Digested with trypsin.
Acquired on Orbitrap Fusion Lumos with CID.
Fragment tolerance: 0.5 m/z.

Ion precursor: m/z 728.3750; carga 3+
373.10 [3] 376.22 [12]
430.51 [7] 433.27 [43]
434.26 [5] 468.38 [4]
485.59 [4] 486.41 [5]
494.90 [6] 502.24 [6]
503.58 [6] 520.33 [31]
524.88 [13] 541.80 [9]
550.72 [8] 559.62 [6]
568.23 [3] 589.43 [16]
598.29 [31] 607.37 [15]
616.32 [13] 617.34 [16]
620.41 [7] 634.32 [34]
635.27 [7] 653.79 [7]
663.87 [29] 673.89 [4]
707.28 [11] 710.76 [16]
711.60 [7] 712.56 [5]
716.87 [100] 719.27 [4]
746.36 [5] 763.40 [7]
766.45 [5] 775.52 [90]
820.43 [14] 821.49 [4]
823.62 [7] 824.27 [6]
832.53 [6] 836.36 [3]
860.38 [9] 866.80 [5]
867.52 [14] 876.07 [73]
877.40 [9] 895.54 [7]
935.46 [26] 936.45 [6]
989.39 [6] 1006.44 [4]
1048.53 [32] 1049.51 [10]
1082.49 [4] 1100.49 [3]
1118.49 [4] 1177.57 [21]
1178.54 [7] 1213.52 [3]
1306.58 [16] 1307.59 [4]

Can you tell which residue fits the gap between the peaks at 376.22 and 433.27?
The gap comes to 57.05. The residue that fits is glycine (G), residue mass 57.02.

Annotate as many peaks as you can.
376.22 is y1 +K(tmt), 433.27 is y2 +G, 520.33 is y3 +S, 634.32 is y4 +N, 763.40 is y5 +E, 877.40 is y6 +N, 1006.44 is y7 +E, 568.23 is y8^2 +E, 707.28 is b4, 820.43 is b5 +L, 935.46 is b6 +D, 1048.53 is b7 +I, 524.88 is b7^2, 1177.57 is b8 +E, 589.43 is b8^2, 1306.58 is b9 +E, 653.79 is b9^2, 710.76 is b10^2 +N, 775.52 is b11^2 +E, 876.07 is b13^2 +NS, 502.24 is y3-H2O, 617.34 is y4-NH3, 746.36 is y5-NH3, 860.38 is y6-NH3, 989.39 is y7-NH3, 1118.49 is y8-NH3, 766.45 is b11-H2O^2, 434.26 is y2+i, 635.27 is y4+i, 821.49 is b5+i, 936.45 is b6+i, 1049.51 is b7+i, 1178.54 is b8+i, 1307.59 is b9+i

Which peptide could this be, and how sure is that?
(tmt)-IC(cam)GFLDIEENENSGK(tmt)
Assignment confidence: high

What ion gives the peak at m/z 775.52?
What appears at m/z 775.52 is b11^2, namely the first 11 residues (ICGFLDIEENE), charge 2+.

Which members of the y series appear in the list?
y1, y2, y3, y4, y5, y6, y7 and y8.

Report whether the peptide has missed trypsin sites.
The peptide contains none.